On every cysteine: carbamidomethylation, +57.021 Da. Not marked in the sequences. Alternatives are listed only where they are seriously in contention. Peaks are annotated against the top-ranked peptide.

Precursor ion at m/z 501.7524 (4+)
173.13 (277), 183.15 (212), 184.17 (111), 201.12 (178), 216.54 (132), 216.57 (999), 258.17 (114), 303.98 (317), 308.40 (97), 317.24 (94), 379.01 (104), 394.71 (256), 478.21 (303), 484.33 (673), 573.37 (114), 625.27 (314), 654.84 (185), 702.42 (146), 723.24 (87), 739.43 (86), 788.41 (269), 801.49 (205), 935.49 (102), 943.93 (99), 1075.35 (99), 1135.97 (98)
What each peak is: y6²⁺ 394.71 | b4 478.21 | b5 625.27 | y10²⁺ 654.84 | y6 788.41 | y7 935.49
Matches:
  DHPQFAPLYFPHELHR | 0.90
Modifications: none
Formula: C95H130N26O23
Calculated mass: 2002.9802 Da
Precursor mass error: +0.1 ppm
Matched intensity: 25%
Cleavages seen: 5 of 15
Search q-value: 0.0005
From protein: Heme oxygenase 2 (hmox2b, A0AC58J1B9)
Species: Danio rerio
Precursor neutral mass: 2002.980 Da

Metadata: The sample was obtained from Danio rerio. The sample: material: photoreceptor outer segments (retina); genotype: bbs1 knockout; time: adult, 5 months; extract: sucrose gradient enriched outer segments. Enzyme used for proteolysis: trypsin. Peptides were fragmented with HCD and the spectra were recorded on Q Exactive HF.